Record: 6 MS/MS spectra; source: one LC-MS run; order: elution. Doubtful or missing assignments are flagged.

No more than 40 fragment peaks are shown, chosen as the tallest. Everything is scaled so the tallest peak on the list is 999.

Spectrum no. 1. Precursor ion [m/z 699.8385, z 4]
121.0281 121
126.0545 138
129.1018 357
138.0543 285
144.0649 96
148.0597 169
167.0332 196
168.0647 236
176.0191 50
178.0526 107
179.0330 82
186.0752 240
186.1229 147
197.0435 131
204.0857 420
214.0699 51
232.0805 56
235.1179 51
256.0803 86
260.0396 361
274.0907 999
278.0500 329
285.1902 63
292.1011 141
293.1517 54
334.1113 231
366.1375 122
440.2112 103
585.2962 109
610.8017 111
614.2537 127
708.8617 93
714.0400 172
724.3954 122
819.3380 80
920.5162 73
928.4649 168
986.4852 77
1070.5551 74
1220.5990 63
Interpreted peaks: no ion series assigned
Call: none found

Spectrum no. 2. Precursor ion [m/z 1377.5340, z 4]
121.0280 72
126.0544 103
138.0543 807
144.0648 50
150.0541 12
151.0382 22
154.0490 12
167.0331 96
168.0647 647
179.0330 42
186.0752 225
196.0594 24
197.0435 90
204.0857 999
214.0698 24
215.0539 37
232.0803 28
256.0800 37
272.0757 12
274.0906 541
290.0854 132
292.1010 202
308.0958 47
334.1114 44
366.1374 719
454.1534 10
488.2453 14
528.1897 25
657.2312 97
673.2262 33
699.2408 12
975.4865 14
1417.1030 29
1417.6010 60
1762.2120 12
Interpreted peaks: no ion series assigned
Call: none found

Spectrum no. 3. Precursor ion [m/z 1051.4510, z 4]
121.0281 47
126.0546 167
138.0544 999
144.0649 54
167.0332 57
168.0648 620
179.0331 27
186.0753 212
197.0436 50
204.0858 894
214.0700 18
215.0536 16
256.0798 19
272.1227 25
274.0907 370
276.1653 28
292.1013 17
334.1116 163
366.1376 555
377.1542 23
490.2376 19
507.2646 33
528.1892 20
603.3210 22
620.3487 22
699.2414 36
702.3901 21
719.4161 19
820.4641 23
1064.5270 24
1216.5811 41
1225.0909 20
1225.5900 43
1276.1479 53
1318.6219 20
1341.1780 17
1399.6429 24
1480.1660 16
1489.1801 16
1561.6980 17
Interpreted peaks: no ion series assigned
Call: none found

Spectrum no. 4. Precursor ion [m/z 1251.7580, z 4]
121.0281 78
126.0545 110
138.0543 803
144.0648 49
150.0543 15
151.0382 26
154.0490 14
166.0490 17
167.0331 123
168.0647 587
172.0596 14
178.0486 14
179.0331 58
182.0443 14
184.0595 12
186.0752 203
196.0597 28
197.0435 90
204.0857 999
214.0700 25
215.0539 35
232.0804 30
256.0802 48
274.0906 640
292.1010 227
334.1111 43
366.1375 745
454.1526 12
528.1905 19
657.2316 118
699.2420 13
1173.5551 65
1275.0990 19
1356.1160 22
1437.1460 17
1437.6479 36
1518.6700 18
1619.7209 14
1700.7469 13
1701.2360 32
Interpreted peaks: no ion series assigned
Call: none found

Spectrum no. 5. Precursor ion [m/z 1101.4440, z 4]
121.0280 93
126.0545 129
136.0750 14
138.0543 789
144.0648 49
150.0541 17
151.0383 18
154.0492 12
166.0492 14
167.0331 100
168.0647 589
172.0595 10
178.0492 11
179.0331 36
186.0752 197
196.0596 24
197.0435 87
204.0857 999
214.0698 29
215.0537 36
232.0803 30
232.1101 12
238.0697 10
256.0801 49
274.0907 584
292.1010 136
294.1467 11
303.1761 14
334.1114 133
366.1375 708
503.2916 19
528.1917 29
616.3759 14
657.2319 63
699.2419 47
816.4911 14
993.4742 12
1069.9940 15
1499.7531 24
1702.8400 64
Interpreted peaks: y2+ +QR at 303.1761; y4+ +TV at 503.2916; y5+ +L at 616.3759; y7+ +SI at 816.4911; a2+ at 232.1101; oxonium HexNAc fragment at 138.0543; oxonium HexNAc fragment at 144.0648; oxonium HexNAc-2H2O at 168.0647; oxonium HexNAc-H2O at 186.0752; oxonium HexNAc at 204.0857; oxonium NeuAc-H2O at 274.0907; oxonium NeuAc at 292.1010; oxonium HexHexNAc at 366.1375; oxonium Hex2HexNAc at 528.1917; oxonium HexHexNAcNeuAc at 657.2319; Y0+ at 1499.7531; Y1+ at 1702.8400; Y immonium at 136.0750
Call: C[+57.0215]VYNFSILTVQR, glycosylated (about 2902 Da of glycan, composition uncertain), taking the precursor as the M+1 isotope peak
Confidence: strong

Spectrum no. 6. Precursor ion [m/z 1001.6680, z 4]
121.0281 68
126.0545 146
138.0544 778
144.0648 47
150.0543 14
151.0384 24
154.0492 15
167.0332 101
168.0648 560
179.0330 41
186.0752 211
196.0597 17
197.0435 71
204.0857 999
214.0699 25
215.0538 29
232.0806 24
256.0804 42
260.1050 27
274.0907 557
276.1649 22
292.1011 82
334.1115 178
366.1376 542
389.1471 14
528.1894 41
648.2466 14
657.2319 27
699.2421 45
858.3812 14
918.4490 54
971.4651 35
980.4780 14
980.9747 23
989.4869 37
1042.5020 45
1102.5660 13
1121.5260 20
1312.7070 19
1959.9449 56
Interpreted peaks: no ion series assigned
Call: unidentified

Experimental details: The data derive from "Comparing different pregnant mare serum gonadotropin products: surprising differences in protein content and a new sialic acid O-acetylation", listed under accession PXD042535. The sample was prepared from Equus caballus. Sample conditions: material: pregnant mare serum gonadotropin product; product: company A. The peptides come from proteins digested with trypsin. Data acquired on Q Exactive.